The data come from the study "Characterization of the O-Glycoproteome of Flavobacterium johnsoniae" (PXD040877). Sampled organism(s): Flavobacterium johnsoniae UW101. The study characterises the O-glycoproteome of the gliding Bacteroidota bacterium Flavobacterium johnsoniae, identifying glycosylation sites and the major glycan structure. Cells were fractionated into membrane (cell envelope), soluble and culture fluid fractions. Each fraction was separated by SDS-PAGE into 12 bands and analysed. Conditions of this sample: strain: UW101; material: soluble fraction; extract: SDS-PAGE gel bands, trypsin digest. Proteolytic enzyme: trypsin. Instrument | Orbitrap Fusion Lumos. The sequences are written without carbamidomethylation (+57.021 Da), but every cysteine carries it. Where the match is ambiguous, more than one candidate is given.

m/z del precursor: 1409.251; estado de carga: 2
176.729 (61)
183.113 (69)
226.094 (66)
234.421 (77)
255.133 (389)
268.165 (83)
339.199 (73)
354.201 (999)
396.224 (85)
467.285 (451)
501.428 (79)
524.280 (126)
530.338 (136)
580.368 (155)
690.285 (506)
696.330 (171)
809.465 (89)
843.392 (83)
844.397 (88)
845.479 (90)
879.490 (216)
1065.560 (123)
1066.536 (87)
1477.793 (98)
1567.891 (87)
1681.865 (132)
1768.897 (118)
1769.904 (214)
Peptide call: [+26.0157]-IDVLINNAAVSGFGLLEGYSIDQVRK
Assignment confidence: possible
Precursor neutral mass: 2816.487 Da
Peak identities:
| m/z | ion |
|---|---|
| 255.13 | b_2 |
| 354.20 | b_3 |
| 467.29 | b_4 |
| 530.34 | y_4 |
| 580.37 | b_5 |
| 845.48 | y_7 |
| 879.49 | b_8 |
| 1065.56 | y_9 |
| 1477.79 | y_13 |
| 1768.90 | y_16 |
| 1769.90 | y_16 13C |